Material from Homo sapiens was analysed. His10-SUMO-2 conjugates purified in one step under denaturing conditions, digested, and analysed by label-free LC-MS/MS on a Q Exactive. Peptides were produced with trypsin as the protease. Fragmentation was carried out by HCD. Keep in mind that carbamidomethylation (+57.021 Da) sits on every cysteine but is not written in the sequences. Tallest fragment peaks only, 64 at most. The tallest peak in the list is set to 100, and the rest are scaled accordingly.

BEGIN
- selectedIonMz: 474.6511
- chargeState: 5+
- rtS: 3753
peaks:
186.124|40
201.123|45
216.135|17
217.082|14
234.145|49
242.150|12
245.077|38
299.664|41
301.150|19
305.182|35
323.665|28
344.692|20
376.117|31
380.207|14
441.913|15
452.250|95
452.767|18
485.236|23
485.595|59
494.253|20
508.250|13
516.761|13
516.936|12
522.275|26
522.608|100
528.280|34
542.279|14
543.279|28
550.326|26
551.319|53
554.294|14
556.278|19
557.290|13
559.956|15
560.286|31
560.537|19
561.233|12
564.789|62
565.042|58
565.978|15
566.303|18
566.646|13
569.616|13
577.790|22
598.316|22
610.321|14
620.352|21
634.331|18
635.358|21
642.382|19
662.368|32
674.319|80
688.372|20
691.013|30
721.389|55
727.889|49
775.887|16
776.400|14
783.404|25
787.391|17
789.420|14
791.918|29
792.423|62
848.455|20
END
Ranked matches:
* IGKDEMLQMIRHGATHVFASK: 0.99
Chemical formula: C103H169N31O29S2
Calculated monoisotopic mass: 2368.2144 Da
Explained intensity: 41%
Backbone bonds with an ion: 12 of 20
From protein: SWI/SNF-related matrix-associated actin-dependent regulator of chromatin subfamily A member 5 (SMARCA5, O60264)
Position in protein: 645-665
Taxon: Homo sapiens
Measured neutral mass: 2368.219 Da
Order not fixed by the main ion series: I1-K3, D4-E5, I10-A14, S20-K21
Annotated peaks: 216.135 is y2-H2O, 234.145 is y2, 301.150 is internal GKD, 305.182 is y3, 344.692 is y6²⁺, 376.117 is internal DEM, 441.913 is y12³⁺, 452.250 is y4, 485.595 is y13³⁺, 528.280 is y14³⁺, 543.279 is b5, 551.319 is y5, 565.978 is y15³⁺, 662.368 is y12²⁺, 674.319 is b6, 688.372 is y6, 691.013 is y18³⁺, 727.889 is y13²⁺, 783.404 is y14-NH3²⁺, 789.420 is y7, 791.918 is y14²⁺, 848.455 is y15²⁺